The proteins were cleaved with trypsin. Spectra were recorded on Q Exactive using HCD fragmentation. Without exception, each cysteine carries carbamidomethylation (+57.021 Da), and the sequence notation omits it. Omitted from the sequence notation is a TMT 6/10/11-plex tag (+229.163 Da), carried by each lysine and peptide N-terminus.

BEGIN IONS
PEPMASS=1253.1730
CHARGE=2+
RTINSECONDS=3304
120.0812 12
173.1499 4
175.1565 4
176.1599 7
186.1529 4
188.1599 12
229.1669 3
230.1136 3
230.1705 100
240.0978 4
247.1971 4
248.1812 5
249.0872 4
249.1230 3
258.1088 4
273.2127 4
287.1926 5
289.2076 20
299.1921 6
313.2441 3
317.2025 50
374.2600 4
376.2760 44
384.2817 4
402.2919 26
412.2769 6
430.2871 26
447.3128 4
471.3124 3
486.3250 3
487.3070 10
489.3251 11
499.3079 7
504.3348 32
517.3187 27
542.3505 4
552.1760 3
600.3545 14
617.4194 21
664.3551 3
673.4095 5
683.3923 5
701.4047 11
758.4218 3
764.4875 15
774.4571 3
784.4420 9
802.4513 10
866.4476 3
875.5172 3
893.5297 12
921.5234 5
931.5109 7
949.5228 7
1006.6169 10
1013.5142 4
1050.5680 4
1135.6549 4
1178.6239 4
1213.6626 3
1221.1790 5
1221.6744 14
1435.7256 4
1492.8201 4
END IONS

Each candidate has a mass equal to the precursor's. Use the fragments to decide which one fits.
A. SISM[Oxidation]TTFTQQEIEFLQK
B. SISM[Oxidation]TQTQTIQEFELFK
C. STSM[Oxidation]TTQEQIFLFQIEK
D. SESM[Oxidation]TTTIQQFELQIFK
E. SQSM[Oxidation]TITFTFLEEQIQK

Selected: A, SISM[Oxidation]TTFTQQEIEFLQK. b and y ions matched to peaks: 14 for A, 5 for B, 4 for C, 4 for D and 4 for E.

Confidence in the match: 99%
Fragment annotation: 120.08 [immonium F] | 230.11 [internal TQ] | 230.17 [intact tag] | 240.10 [internal QE-H2O] | 249.12 [internal TF] | 258.11 [internal QE] | 289.21 [a1] | 317.20 [b1] | 376.28 [y1] | 402.29 [a2] | 412.28 [b2-H2O] | 430.29 [b2] | 486.33 [y2-H2O] | 487.31 [y2-NH3] | 489.33 [a3] | 499.31 [b3-H2O] | 504.33 [y2] | 517.32 [b3] | 600.35 [b4-CH4SO] | 617.42 [y3] | 664.36 [b4] | 701.40 [b5-CH4SO] | 764.49 [y4] | 802.45 [b6-CH4SO] | 866.45 [b6] | 875.52 [y5-H2O] | 893.53 [y5] | 949.52 [b7-CH4SO] | 1006.62 [y6] | 1013.51 [b7] | 1050.57 [b8-CH4SO] | 1135.65 [y7] | 1178.62 [b9-CH4SO] | 1221.18 [parent-CH4SO²⁺] | 1435.73 [b11-CH4SO] | 1492.82 [y10]